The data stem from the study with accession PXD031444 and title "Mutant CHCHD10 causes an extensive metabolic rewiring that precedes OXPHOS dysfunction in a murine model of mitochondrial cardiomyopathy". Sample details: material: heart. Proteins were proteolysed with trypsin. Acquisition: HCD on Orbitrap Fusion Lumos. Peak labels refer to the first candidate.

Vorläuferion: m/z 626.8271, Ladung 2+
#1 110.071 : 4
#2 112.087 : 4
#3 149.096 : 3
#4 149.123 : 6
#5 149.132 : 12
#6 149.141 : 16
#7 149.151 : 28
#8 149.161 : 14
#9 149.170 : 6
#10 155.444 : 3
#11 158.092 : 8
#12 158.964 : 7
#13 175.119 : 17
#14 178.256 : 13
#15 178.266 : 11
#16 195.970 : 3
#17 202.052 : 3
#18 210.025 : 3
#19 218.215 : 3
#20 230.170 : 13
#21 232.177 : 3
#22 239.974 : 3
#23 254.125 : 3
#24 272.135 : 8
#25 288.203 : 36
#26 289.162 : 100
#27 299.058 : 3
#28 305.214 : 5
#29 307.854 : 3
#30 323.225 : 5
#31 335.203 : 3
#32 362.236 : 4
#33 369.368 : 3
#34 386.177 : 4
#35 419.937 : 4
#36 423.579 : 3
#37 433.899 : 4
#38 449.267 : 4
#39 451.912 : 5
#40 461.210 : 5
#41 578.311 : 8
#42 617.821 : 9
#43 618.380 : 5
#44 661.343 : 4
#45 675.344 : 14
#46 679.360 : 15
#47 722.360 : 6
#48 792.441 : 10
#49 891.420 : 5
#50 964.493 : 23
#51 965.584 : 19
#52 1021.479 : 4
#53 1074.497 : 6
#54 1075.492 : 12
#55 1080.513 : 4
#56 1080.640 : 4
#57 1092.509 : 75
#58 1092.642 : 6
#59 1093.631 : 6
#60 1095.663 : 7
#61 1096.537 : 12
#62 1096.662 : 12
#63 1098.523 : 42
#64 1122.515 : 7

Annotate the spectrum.
175.119 [y1]; 289.162 [y3]; 461.210 [y5]; 675.344 [y7]; 891.420 [y9]; 362.236 [b1]; 449.267 [b2]; 578.311 [b3]; 679.360 [b4]; 792.441 [b5]; 964.493 [b7]; 158.092 [y1-NH3]; 272.135 [y3-NH3]; 386.177 [y4-H2O]; 661.343 [b4-H2O]; 617.821 [precursor-H2O^2]; 112.087 [Imm-R-NH3]; 305.214 [intact tag]

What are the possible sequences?
[TMTpro]-GSETLGDGGR
Match confidence: firm, 99%

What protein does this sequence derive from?
Obscurin (Obscn, A2AAJ9), residues 4253 to 4262.

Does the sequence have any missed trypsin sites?
No.

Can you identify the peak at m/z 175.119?
It is y1 at m/z 175.119: the last residue (R), charge 1+.

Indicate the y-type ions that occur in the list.
y1, y3, y5, y7 and y9.